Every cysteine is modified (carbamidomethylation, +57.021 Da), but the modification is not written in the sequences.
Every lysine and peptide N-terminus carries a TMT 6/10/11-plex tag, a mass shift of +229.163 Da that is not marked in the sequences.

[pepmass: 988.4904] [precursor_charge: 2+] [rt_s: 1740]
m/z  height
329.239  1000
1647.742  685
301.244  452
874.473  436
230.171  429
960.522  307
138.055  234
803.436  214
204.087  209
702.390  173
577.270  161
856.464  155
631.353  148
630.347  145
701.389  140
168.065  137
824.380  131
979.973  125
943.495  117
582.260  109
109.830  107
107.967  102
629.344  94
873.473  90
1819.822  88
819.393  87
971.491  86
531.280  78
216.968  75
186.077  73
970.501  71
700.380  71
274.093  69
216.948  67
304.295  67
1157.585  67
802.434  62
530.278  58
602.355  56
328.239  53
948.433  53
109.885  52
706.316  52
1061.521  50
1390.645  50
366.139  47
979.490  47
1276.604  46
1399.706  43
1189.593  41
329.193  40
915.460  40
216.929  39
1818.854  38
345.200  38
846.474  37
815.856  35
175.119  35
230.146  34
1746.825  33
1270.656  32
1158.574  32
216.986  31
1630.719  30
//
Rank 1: VPCNSQLEIEGNSSGR, probability 0.99
Modified residues: only the fixed ones
Matched intensity: 46%
Order not fixed by the main ion series: P2-C3, G11-G15
Matched peaks:
- y1, 175.12
- cleaved tag, 230.17
- a1, 301.24
- b1, 329.24
- y6, 577.27
- y7, 706.32
- y15-NH3++, 815.86
- y8, 819.39
- y15++, 824.38
- b6, 915.46
- y9, 948.43
- precursor-H2O++, 979.49
- precursor-NH3++, 979.97
- y10, 1061.52
- b8, 1157.59
- y11, 1189.59
- b9, 1270.66
- y12, 1276.60
- y13, 1390.65
- b10, 1399.71
- y15-NH3, 1630.72
- y15, 1647.74

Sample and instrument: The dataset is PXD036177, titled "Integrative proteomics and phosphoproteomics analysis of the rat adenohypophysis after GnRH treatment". This one is from Rattus norvegicus. Digest: trypsin. Mass spectrometer Q Exactive HF, fragmentation HCD.